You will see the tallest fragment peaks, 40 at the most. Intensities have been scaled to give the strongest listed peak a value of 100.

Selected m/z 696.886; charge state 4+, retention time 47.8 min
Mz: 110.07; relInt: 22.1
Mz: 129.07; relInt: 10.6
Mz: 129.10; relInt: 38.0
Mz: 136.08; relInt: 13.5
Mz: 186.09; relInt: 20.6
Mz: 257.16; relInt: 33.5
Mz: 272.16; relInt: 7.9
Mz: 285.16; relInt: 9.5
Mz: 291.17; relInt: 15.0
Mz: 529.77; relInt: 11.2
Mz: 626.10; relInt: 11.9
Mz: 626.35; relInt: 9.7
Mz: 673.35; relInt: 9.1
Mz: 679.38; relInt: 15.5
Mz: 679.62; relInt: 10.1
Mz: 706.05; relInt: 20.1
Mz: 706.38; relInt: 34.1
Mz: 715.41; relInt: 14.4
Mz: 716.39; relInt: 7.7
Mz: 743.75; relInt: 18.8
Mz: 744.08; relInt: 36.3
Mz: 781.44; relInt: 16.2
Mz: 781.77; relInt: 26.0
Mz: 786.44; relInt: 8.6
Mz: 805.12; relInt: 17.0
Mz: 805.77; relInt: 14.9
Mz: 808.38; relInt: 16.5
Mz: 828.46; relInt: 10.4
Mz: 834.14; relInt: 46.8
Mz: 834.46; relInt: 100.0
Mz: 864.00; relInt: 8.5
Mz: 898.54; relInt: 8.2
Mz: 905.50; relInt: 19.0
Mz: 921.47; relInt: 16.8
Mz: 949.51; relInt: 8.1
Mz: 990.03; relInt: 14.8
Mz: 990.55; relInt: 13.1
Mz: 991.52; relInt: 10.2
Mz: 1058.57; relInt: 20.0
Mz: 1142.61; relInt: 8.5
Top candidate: AGGVSAIIHEIARIPGALHLDAMTVSGK - very likely
Intensity explained: 61%
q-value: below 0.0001
Protein match: Dihydroxy-acid dehydratase (ilvD, B2UR52)
Protein's organism: Akkermansia muciniphila
Measured neutral mass: 2783.515 Da
Residues the ladder does not order: A1-G2, E10-L18, D21-V25, S26-K28
Peak identities:
ion	m/z
y24+++	834.14
y1-H2O	129.10
y21+++ M+1	744.08
y20+++ M+1	706.38
a4	257.16
y22+++ M+1	781.77
imm(H)	110.07
b3	186.09
y20+++	706.05
y20++	1058.57
y21+++	743.75
y23+++	805.12
y9	921.47
y8	808.38
y22+++	781.44
y3	291.17
y19++	990.03
y10++	529.77
b2	129.07
b4	285.16
b18++	864.00
SAI internal	272.16

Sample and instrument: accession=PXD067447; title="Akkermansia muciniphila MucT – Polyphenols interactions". organism=Akkermansia muciniphila ATCC BAA-835. Recorded for this sample: strain: MucT (ATCC BAA-835); material: cells; medium: basal medium; treatment: vehicle control; time: 21 h. Proteolysis: trypsin. For these measurements the instrument was Orbitrap Exploris 480 and fragmentation was done by HCD.